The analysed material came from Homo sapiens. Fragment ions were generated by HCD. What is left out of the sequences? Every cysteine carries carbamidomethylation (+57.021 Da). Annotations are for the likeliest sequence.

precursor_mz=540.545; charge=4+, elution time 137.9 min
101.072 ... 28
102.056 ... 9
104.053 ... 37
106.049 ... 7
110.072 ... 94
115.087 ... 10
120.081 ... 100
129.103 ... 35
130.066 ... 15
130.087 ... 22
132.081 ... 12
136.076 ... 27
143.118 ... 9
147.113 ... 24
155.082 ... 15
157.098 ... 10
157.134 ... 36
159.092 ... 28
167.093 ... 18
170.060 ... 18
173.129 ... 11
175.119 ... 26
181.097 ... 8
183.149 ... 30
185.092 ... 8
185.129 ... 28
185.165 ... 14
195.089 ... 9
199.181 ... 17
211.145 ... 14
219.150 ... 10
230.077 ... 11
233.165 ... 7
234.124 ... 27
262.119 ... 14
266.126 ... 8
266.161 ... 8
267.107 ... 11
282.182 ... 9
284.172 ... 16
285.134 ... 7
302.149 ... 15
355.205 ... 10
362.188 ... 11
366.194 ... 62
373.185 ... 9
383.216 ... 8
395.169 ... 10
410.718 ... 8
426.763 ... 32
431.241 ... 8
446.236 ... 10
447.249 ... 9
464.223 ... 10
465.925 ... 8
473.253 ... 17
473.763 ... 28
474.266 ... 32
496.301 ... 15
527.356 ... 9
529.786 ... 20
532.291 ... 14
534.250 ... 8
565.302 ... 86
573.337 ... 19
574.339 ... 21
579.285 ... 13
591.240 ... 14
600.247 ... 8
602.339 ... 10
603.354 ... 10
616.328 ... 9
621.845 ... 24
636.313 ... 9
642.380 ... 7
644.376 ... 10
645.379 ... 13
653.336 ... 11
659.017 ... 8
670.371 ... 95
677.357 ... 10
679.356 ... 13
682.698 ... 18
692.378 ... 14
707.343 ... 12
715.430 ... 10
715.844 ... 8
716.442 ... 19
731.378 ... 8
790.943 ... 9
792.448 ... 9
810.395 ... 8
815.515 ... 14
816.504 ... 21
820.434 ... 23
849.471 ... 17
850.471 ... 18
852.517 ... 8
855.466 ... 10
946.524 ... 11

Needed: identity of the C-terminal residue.
Arginine (R)

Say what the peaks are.
y1 +R at 175.119, y4 +PSS at 446.236, y5 +R at 602.339, y6 +Q[Deamidated] at 731.378, y6(2+) at 366.194, y9(2+) +IVD at 529.786, y10(2+) +A at 565.302, y11(2+) +L at 621.845, y12(2+) +P at 670.371, y12(3+) at 447.249, y14(2+) +LQ at 790.943, y15(2+) +E at 855.466, y16(3+) +H at 616.328, y18(3+) +AG at 659.017, y19(3+) +A at 682.698, b2 +LA at 185.129, b6 at 579.285, b7 +L at 692.378, b8 +Q at 820.434, b8(2+) at 410.718, a2 at 157.134, int AGH at 266.126, int PLA at 282.182, int AGHE at 395.169, imm Q at 101.072, imm E at 102.056, imm H at 110.072

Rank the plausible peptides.
LAAGHELQPLAIVDQ[Deamidated]RPSSR
Probability: 99%
Next best: n/a

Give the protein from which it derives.
Gap junction alpha-1 protein (GJA1, P17302), residues 347 to 366.

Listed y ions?
y1, y4, y5, y6, y9, y10, y11, y12, y14, y15, y16, y18 and y19.

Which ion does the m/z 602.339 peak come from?
Peak m/z 602.339 -> y5: the last 5 residues (RPSSR), charge 1+.